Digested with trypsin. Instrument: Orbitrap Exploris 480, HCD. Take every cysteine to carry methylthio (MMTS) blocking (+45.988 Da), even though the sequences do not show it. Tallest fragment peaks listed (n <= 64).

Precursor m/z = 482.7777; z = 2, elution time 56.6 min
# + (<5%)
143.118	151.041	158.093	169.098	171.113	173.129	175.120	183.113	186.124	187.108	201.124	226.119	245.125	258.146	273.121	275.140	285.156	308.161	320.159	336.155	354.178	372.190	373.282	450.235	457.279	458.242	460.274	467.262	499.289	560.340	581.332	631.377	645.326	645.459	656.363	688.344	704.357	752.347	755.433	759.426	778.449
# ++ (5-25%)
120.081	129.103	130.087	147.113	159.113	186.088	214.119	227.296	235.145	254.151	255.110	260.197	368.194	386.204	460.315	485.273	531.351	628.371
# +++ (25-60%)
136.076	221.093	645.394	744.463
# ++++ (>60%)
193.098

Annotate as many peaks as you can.
y1 = 147.11, y2 = 260.20, y3 = 373.28, y4 = 460.32, y5 = 531.35, y6 = 645.39, y7 = 744.46, b2 = 221.09, b3 = 320.16, y1-H2O = 129.10, y1-NH3 = 130.09, y6-NH3 = 628.37, a2 = 193.10, internal NA-CO = 158.09, internal SL-CO = 173.13, internal SL-H2O = 183.11, internal NA = 186.09, internal VN-CO = 186.12, internal SL = 201.12, internal VN = 214.12, internal NAS-H2O = 255.11, internal NAS = 273.12, internal VNA = 285.16, internal VNAS = 372.19, internal NASL = 386.20, immonium Y = 136.08

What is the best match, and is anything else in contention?
GYVNASLIK
Estimated confidence: almost certain
Could also be: -

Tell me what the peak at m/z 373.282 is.
m/z 373.282 is y3: the last 3 residues (LIK), charge 1+.

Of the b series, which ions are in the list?
b2 and b3.

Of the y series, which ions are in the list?
y1, y2, y3, y4, y5, y6 and y7.

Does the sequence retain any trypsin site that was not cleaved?
It has none.